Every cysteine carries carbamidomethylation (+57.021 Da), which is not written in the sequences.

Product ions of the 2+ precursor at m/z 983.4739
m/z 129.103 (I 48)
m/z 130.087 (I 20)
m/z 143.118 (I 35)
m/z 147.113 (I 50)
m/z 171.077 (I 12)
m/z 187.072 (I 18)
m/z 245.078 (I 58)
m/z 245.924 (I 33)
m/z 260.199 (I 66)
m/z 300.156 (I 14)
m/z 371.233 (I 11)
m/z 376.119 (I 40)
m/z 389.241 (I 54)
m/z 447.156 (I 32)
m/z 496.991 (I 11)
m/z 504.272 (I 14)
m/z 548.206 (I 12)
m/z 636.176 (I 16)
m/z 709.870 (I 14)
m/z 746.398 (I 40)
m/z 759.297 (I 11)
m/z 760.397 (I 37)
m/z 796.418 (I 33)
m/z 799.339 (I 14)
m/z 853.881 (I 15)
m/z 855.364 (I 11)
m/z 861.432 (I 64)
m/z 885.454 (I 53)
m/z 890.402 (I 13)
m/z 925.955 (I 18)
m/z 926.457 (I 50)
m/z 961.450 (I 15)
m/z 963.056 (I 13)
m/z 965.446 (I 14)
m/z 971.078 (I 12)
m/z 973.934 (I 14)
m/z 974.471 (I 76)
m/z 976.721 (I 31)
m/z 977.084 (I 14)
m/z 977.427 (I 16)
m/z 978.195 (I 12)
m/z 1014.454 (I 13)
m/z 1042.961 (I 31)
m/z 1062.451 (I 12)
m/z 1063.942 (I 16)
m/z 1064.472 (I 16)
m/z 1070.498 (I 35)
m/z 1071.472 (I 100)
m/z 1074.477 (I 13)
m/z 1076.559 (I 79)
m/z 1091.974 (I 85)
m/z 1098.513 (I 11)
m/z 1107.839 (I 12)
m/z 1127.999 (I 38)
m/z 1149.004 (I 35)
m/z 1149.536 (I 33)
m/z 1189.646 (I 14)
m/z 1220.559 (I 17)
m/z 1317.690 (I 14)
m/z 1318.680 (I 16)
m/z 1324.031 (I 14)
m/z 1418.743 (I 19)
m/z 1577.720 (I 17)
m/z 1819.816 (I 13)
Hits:
  DEMATTQISKDELDELK (secure)
Modifications: none
Mass error: +4.3 ppm
From protein: Plastin-3 (PLS3, P13797)
Protein positions: 2-18
Residues the ladder does not order: E12-L13
Fragment assignments: 1076.559 [y9] | 974.471 [prec-H2O 2+] | 260.199 [y2] | 861.432 [y7] | 245.078 [b2] | 389.241 [y3] | 147.113 [y1] | 129.103 [y1-H2O] | 376.119 [b3] | 746.398 [y6] | 760.397 [y13 2+] | 447.156 [b4] | 130.087 [y1-NH3] | 1418.743 [y12] | 925.955 [y16 2+] | 1220.559 [b11] | 1577.720 [b14] | 977.427 [b9] | 853.881 [b15 2+] | 1317.690 [y11] | 504.272 [y4] | 709.870 [y12 2+] | 1189.646 [y10] | 1819.816 [b16] | 890.402 [b8] | 548.206 [b5] | 759.297 [b7-H2O] | 371.233 [y3-H2O]

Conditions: Species: Homo sapiens. The proteins underwent trypsin digestion. Fragmentation by HCD.